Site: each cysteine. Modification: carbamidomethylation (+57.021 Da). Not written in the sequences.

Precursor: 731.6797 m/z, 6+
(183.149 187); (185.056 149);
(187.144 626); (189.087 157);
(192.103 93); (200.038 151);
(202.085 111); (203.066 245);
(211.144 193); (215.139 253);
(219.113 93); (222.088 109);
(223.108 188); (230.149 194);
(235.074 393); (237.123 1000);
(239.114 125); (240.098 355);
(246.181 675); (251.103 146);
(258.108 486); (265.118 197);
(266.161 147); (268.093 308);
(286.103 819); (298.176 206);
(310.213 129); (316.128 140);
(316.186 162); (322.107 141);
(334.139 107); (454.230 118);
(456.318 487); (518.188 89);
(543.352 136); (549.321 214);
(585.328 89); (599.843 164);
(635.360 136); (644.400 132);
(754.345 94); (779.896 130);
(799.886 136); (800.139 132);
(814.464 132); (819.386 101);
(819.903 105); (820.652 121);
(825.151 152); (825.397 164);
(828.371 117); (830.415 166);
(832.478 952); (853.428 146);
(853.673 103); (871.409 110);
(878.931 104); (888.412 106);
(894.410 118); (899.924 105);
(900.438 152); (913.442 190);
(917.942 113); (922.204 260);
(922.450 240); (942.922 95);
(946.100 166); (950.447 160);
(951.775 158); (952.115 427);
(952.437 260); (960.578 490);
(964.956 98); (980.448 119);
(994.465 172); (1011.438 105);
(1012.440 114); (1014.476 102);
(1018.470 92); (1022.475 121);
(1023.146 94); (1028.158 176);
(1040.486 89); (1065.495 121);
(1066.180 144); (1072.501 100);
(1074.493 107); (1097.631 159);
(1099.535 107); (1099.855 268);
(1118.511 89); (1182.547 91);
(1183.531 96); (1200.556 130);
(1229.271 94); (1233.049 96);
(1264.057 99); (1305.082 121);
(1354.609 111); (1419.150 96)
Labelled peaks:
- y2+, 246.181
- y4+, 456.318
- y5+, 543.352
- y6+, 644.400
- y8+, 832.478
- y9+, 960.578
- y10+, 1097.631
- y10++, 549.321
- y11++, 599.843
- y12++, 635.360
- y14++, 779.896
- y15++, 830.415
- y23+++, 913.442
- y24+++, 951.775
- y25+++, 994.465
- y26+++, 1028.158
- y28+++, 1099.535
- b2+, 203.066
- y8-H2O+, 814.464
- y19-NH3++, 1072.501
- b2-H2O+, 185.056
- b3-H2O+, 286.103
- b23-H2O++, 1354.609
- int(SPI), 298.176
- int(PIV), 310.213
- int(TLT), 316.186
- int(SM[Oxidation]S), 322.107
- y24+++ 13C, 952.115
Proposed sequence: DSTYSM[Oxidation]SSTLTLTKDEYERHNSYTCEATHKTSTSPIVK
Est. probability: 0.90
Alternative assignments: none in contention
Formula: C184H290N50O70S2
Precursor error: +5.3 ppm
Matched intensity: 38%
Cleavages seen: 17 of 37
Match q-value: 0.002
Stretches of unproven order: D1-S2, T3-L10, T11-L12, E16-Y23, C25-E26, T31-S32, P35-I36, V37-K38

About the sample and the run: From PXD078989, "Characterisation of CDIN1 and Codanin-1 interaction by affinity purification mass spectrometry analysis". Sample: Homo sapiens. The sample: strain: HUDEP-2. Digested with trypsin. Instrument: Q Exactive (fragmentation by HCD).